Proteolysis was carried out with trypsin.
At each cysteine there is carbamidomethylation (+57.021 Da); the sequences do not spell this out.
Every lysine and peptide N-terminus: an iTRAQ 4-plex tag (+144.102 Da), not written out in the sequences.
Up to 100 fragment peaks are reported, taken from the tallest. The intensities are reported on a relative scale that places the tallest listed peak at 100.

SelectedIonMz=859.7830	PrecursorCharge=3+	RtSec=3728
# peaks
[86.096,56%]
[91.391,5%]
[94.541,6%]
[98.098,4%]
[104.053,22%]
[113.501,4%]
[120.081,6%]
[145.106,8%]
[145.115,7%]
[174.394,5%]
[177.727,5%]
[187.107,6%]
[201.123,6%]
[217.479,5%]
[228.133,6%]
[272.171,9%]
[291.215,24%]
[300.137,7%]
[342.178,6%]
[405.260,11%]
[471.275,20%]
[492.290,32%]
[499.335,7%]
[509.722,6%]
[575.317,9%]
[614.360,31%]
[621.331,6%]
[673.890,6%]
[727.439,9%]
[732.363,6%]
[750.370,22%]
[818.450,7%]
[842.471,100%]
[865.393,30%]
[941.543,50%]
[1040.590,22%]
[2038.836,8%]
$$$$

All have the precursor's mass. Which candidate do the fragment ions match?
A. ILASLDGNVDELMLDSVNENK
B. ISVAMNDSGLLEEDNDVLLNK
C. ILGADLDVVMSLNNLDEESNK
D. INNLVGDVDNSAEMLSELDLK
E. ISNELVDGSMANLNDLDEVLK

C (ILGADLDVVMSLNNLDEESNK).

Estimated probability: 0.99
Assigned peaks: 86.10 is imm(L/I), 104.05 is imm(M), 201.12 is int. SL, 228.13 is int. LN, 291.22 is y1, 342.18 is int. LNN, 405.26 is y2, 492.29 is y3, 499.34 is b4, 614.36 is b5, 621.33 is y4, 727.44 is b6, 732.36 is y5-H2O, 750.37 is y5, 842.47 is b7, 865.39 is y6, 941.54 is b8, 1040.59 is b9